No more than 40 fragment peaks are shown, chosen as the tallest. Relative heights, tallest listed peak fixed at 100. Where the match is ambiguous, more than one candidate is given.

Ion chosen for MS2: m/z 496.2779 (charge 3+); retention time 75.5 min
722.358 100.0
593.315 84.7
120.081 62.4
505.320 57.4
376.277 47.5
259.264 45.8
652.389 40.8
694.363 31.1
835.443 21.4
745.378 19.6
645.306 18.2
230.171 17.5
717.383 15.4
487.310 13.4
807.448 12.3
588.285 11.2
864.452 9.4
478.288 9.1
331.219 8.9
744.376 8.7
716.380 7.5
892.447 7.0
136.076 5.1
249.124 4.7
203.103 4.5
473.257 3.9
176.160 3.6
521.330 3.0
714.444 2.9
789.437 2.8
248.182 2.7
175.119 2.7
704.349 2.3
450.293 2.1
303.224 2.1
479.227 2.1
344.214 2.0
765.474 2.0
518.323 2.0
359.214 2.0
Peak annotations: 120.081: F immonium, 230.171: tag ion, 303.224: a1, 331.219: b1, 376.277: y1, 450.293: a2, 478.288: b2, 487.310: y2-H2O, 505.320: y2, 593.315: b3, 652.389: y3, 694.363: a4, 704.349: b4-H2O, 722.358: b4, 765.474: y4, 807.448: a5, 835.443: b5
Sequences that fit:
1. [TMT6plex]-TFDELFEK[TMT6plex] - 0.99
Chemical formula: C64[13C]8H109N11[15N]2O20 | Matched intensity: 73% | Bond coverage: 7 of 7 | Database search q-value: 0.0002 | Species: Bacillus subtilis

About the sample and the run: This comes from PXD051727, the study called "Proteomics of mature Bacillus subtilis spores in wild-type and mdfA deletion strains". The analysed material came from Bacillus subtilis PY79. The sample: strain: PY79; material: mature spores; extract: high pH reversed-phase peptide fraction; fraction: 4. The proteins were cleaved with trypsin. Tandem mass spectra were obtained on Orbitrap Fusion.